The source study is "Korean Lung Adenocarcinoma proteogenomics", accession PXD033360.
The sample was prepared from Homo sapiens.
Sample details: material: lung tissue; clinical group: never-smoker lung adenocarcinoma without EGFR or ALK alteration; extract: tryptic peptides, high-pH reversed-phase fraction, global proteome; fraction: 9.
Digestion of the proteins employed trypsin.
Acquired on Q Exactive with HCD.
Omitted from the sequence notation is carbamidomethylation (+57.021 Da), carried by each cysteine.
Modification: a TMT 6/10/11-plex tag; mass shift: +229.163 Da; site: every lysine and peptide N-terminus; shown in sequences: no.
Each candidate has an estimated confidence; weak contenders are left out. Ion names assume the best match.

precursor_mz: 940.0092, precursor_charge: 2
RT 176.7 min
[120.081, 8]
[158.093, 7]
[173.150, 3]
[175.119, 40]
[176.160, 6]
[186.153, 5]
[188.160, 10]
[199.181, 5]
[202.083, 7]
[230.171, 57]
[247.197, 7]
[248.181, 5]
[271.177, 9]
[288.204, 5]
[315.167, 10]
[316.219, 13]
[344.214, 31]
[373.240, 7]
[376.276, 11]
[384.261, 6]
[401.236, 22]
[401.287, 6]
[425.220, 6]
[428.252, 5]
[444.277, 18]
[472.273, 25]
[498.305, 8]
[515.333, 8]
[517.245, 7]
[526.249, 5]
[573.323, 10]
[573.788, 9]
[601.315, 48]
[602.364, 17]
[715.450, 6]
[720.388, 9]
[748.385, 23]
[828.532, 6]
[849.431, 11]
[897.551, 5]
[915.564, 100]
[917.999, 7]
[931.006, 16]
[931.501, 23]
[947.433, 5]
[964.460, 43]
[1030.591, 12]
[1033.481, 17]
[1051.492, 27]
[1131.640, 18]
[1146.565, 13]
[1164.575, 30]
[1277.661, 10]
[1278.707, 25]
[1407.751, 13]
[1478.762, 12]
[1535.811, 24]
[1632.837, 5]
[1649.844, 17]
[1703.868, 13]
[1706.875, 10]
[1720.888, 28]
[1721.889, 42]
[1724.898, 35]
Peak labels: 175.119 y1 +R | 288.204 y2 +L | 401.287 y3 +L | 515.333 y4 +N | 602.364 y5 +S | 715.450 y6 +I | 828.532 y7 +L | 915.564 y8 +S | 1030.591 y9 +D | 1131.640 y10 +T | 1278.707 y11 +F | 1407.751 y12 +E | 1535.811 y14 +GA | 344.214 b1 +N | 401.236 b2 +G | 472.273 b3 +A | 601.315 b4 +E | 748.385 b5 +F | 849.431 b6 +T | 964.460 b7 +D | 1051.492 b8 +S | 1164.575 b9 +L | 1277.661 b10 +I | 158.093 y1-NH3 | 271.177 y2-NH3 | 384.261 y3-NH3 | 498.305 y4-NH3 | 897.551 y8-H2O | 947.433 b7-NH3 | 1033.481 b8-H2O | 1146.565 b9-H2O | 316.219 a1 | 373.240 a2 | 444.277 a3 | 573.323 a4 | 720.388 a5 | 931.006 parent-H2O^2+ | 931.501 parent-NH3^2+ | 202.083 SN internal | 315.167 ISN internal | 428.252 LISN internal | 120.081 immonium F | 230.171 intact tag
Putative peptide: NGAEFTDSLISNLLR - 99%
Precursor error: -0.6 ppm
Intensity explained: 76%
Bond coverage: 14 of 14
Protein: ATP-dependent RNA helicase DHX8 (DHX8, Q14562)
Protein positions: 73-87
Taxon: Homo sapiens